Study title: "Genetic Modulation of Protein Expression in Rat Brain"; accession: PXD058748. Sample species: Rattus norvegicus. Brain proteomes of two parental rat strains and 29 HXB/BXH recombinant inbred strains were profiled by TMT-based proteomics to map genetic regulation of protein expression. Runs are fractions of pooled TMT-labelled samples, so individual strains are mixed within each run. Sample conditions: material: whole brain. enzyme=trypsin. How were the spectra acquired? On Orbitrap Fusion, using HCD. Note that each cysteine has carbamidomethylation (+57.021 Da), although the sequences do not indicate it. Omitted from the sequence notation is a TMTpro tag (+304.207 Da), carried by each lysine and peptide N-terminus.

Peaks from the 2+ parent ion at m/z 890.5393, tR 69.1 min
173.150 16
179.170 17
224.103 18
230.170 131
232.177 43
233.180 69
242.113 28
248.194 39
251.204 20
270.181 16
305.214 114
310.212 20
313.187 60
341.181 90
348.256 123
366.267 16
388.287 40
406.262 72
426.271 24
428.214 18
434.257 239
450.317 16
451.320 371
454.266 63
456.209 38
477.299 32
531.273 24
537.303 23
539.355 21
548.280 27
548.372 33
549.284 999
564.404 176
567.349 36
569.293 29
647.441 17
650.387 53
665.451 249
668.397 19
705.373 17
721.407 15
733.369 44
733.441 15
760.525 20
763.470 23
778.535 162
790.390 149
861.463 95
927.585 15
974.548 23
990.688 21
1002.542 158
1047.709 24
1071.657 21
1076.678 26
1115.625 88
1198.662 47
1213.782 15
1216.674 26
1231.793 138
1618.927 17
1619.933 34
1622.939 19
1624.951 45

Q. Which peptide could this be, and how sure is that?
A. EDPSGVILTLK (99%)

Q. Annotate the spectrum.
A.
* 224.10 = internal-PSG-H2O
* 242.11 = internal-PSG
* 270.18 = internal-GVI
* 305.21 = tag ion
* 341.18 = internal-PSGV
* 406.26 = a1
* 434.26 = b1
* 451.32 = y1
* 454.27 = internal-PSGVI
* 531.27 = b2-H2O
* 549.28 = b2
* 564.40 = y2
* 567.35 = internal-PSGVIL
* 647.44 = y3-H2O
* 665.45 = y3
* 705.37 = a4
* 733.37 = b4
* 760.53 = y4-H2O
* 778.54 = y4
* 790.39 = b5
* 974.55 = a7
* 990.69 = y6
* 1002.54 = b7
* 1047.71 = y7
* 1115.63 = b8
* 1198.66 = b9-H2O
* 1213.78 = y9-H2O
* 1216.67 = b9
* 1231.79 = y9

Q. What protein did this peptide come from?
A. Connector enhancer of kinase suppressor of ras 2 (Cnksr2, Q9Z1T4), residues 284 to 294.

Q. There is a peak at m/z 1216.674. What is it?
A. At m/z 1216.674 the ion is b9, which denotes the first 9 residues (EDPSGVILT), charge 1+.